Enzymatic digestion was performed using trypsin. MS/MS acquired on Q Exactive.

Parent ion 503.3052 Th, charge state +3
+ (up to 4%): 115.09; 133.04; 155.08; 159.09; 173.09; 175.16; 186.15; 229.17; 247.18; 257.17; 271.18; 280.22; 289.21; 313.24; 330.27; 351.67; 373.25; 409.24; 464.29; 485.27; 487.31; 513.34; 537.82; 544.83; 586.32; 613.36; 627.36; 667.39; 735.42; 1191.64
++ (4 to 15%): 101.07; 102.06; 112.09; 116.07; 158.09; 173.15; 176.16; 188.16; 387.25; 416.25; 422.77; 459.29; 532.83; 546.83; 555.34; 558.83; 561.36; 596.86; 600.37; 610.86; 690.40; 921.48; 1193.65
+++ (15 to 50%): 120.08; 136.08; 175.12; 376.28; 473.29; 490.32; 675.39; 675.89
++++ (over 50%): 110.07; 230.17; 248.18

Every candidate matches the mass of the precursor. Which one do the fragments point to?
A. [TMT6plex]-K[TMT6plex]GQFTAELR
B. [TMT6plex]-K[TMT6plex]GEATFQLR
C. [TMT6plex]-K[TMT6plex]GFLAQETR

B.

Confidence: very strong
Interpreted peaks:
101.07 → immonium Q
102.06 → immonium E
112.09 → immonium R-NH3
120.08 → immonium F
158.09 → y1-NH3
175.12 → y1
230.17 → whole tag
271.18 → y2-NH3
387.25 → b3^2
422.77 → b4^2
464.29 → b5-H2O^2
473.29 → b5^2
537.82 → b6-H2O^2
546.83 → b6^2
610.86 → b7^2
735.42 → y6
921.48 → y8